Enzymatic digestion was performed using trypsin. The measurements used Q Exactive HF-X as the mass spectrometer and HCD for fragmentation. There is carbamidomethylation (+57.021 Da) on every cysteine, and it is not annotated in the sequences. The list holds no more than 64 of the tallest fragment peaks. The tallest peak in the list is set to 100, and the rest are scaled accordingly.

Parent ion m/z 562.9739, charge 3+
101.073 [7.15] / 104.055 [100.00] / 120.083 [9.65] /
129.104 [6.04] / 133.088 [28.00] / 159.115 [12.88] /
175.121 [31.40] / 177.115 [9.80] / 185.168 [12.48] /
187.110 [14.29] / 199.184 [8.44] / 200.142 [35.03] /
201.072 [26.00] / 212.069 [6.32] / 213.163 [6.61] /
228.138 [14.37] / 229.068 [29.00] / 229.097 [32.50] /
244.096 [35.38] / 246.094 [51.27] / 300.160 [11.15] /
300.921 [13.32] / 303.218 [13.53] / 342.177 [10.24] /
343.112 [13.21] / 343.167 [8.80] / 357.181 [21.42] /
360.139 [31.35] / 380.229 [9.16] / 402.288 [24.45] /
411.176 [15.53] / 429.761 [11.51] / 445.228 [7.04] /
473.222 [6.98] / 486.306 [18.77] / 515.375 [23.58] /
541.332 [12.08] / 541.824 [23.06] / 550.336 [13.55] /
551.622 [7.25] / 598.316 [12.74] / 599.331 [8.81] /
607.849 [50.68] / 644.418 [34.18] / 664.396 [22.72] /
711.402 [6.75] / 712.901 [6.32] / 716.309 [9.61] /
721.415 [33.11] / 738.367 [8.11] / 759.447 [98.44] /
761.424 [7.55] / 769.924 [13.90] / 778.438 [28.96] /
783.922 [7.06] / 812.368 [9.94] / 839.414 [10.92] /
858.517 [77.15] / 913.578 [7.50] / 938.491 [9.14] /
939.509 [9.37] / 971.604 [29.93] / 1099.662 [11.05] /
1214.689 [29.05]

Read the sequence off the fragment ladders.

The precursor ion (m/z 562.9739, charge 3+) has a neutral mass of 1685.900 Da.

From the C-terminus, the y series, with water plus one proton (19.018) as its origin:
y1 175.121: +156.103 = R
y2 303.218: +128.097 = K
y3 402.288: +99.070 = V
y4 515.375: +113.087 = L/I
y5 644.418: +129.043 = E
y6 759.447: +115.029 = D
y7 858.517: +99.070 = V
y8 971.604: +113.087 = L/I
y9 1099.662: +128.058 = Q
y10 1214.689: +115.027 = D
Beyond the last y ion, up to the whole peptide (MH+): 472.22 = a gap of unknown composition

b ions in order from the N-terminus, measured from a proton (1.007):
b2 246.094: +245.087 = a mass that would fit M + N
b3 360.139: +114.045 = N
b4 473.222: +113.083 = L/I
b6 716.309: +243.087 = a mass that would fit D + Q, or E + N, or G + W

So far the sequence reads (245.087 Da)NLDQLVDELVKR, with masses in place of the unread parts. Each L may be isoleucine.

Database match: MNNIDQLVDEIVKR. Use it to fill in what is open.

245.087: MN, 245.083 by calculation
Whole peptide: calculated 1685.877 Da, measured 1685.900.

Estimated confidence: 99%
Peak annotations:
101.073	immonium Q
104.055	immonium M
175.121	y1
185.168	int. LV-28
200.142	int. NI-28
213.163	int. LV
228.138	int. NI
229.068	b2-17
229.097	int. NN
244.096	int. DQ
246.094	b2
303.218	y2
343.112	b3-17
343.167	int. NID
357.181	int. IDQ
360.139	b3
380.229	y6^2+
402.288	y3
429.761	y7^2+
445.228	a4
473.222	b4
486.306	y8^2+
515.375	y4
541.332	y9-18^2+
541.824	y9-17^2+
550.336	y9^2+
599.331	y10-17^2+
607.849	y10^2+
644.418	y5
664.396	y11^2+
712.901	y12-17^2+
716.309	b6
721.415	y12^2+
759.447	y6
769.924	y13-17^2+
778.438	y13^2+
812.368	b7-17
858.517	y7
971.604	y8
1099.662	y9
1214.689	y10